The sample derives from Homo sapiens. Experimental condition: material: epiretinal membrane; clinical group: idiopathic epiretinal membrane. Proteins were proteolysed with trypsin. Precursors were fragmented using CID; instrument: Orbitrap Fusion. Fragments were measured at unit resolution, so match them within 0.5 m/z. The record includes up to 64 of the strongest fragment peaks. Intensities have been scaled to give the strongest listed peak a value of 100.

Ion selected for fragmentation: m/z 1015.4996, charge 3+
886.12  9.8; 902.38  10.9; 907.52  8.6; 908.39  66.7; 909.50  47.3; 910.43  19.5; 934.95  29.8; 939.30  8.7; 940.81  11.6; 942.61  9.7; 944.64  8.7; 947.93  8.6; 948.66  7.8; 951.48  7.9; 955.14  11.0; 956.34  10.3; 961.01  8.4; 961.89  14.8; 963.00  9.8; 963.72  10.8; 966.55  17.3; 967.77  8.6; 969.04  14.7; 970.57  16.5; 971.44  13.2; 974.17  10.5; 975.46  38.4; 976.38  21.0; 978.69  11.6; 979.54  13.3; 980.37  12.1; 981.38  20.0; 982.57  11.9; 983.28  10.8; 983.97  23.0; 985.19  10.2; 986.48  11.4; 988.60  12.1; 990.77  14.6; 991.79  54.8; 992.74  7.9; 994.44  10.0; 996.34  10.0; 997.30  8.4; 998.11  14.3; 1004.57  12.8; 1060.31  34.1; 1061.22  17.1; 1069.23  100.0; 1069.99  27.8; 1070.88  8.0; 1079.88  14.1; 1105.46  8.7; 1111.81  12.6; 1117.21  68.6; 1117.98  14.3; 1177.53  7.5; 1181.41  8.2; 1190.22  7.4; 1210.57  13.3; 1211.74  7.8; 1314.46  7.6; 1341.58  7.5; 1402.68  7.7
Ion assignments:
* 1004.57 = y19^2
* 1314.46 = b25^2
* 908.39 = y9 or b9
* 1069.23 = y20^2 or b20^2
Likeliest peptide: IEPSSSHVAEGQTLDLNC[Carbamidomethyl]VVPGQAHAQVT [30%]; alternatively other [70%]
Neutral mass: 3043.477 Da